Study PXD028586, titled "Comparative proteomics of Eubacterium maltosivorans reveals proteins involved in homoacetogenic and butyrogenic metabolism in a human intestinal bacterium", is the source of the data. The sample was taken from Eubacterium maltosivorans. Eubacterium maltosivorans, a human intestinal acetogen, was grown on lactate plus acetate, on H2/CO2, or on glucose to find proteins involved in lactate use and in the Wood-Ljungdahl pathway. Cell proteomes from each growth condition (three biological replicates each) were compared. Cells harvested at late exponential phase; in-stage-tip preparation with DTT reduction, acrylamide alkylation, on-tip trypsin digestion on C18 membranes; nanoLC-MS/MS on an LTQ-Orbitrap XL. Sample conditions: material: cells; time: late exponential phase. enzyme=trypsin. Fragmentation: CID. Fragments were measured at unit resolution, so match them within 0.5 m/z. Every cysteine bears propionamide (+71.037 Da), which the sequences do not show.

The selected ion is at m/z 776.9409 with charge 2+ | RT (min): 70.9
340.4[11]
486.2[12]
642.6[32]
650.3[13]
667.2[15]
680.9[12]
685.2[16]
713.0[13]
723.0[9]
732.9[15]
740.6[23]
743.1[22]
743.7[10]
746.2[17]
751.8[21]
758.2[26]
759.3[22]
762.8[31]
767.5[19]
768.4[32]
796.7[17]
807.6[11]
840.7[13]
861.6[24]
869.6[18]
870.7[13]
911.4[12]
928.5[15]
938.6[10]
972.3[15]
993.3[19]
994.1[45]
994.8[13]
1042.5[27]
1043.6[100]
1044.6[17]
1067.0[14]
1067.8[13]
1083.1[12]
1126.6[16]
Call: ALLEADANLRPELK
Assignment confidence: 90%
Formula: C68H117N19O22
Theoretical neutral mass: 1551.8621 Da
Explained intensity: 19%
Backbone bonds with an ion: 5 of 13
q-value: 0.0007
From protein: Small ribosomal subunit protein uS9 (rpsI, A0A4P9CA95)
Position in protein: 86-99
Species: Eubacterium maltosivorans
Order not shown by the fragments: A1-L2, L3-E4, A5-A7, N8-L9, P11-K14
Fragment ions:
340.4[11] = n/a
486.2[12] = y(4)
642.6[32] = y(5)
650.3[13] = n/a
667.2[15] = n/a
680.9[12] = n/a
685.2[16] = y(12)^2
713.0[13] = n/a
723.0[9] = n/a
732.9[15] = n/a
740.6[23] = n/a
743.1[22] = n/a
743.7[10] = n/a
746.2[17] = n/a
751.8[21] = n/a
758.2[26] = n/a
759.3[22] = n/a
762.8[31] = n/a
767.5[19] = n/a
768.4[32] = prec-H2O^2
796.7[17] = n/a
807.6[11] = n/a
840.7[13] = n/a
861.6[24] = n/a
869.6[18] = y(7)
870.7[13] = y(7) iso1
911.4[12] = b(9)
928.5[15] = n/a
938.6[10] = n/a
972.3[15] = n/a
993.3[19] = n/a
994.1[45] = n/a
994.8[13] = n/a
1042.5[27] = n/a
1043.6[100] = n/a
1044.6[17] = n/a
1067.0[14] = n/a
1067.8[13] = n/a
1083.1[12] = n/a
1126.6[16] = y(10)